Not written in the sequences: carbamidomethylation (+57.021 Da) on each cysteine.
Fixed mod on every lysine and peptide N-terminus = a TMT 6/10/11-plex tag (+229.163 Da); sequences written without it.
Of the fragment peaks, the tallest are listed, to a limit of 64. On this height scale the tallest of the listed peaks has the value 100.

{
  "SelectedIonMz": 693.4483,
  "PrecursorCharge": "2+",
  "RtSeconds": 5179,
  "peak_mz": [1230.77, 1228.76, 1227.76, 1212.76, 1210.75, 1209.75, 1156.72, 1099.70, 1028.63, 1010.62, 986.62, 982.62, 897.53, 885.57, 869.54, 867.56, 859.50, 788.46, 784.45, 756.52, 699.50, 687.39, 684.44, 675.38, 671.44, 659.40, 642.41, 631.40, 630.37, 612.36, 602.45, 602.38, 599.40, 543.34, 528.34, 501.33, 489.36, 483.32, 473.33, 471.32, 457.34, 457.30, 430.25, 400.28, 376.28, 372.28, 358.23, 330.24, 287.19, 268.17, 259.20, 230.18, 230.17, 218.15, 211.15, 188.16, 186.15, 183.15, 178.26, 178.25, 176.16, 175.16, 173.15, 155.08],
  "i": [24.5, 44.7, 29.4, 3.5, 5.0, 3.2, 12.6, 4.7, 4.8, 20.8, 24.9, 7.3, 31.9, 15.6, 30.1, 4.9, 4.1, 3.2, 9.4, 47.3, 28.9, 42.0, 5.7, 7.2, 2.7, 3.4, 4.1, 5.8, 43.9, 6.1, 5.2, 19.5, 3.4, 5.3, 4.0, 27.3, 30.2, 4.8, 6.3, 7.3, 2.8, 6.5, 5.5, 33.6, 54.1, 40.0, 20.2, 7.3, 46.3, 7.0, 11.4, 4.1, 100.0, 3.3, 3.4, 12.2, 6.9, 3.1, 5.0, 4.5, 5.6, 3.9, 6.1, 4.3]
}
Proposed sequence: GITEGPLLK
ID confidence: almost certain
Calculated mass: 1384.8695 Da | Bond coverage: 8 of 8 | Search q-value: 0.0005 | Neutral mass: 1384.882 Da
Labelled peaks:
155.08  GP internal
183.15  PL-CO internal
211.15  PL internal
230.17  tag ion
259.20  a1
268.17  GPL internal
287.19  b1
372.28  a2
376.28  y1
400.28  b2
473.33  a3
483.32  b3-H2O
489.36  y2
501.33  b3
602.38  a4
602.45  y3
612.36  b4-H2O
630.37  b4
659.40  a5
684.44  precursor-H2O 2+
687.39  b5
699.50  y4
756.52  y5
784.45  b6
867.56  y6-H2O
869.54  a7
885.57  y6
897.53  b7
982.62  a8
986.62  y7
1010.62  b8
1099.70  y8

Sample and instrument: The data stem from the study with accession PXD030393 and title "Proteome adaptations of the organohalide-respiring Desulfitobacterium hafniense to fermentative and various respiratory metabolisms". The sample under study is from Desulfitobacterium hafniense DCB-2. Conditions of this sample: strain: DCB-2; material: cells; extract: OFF-Gel peptide fraction; fraction: 07. Digestion of the proteins employed trypsin. Acquisition details: instrument Orbitrap Fusion Lumos, fragmentation HCD.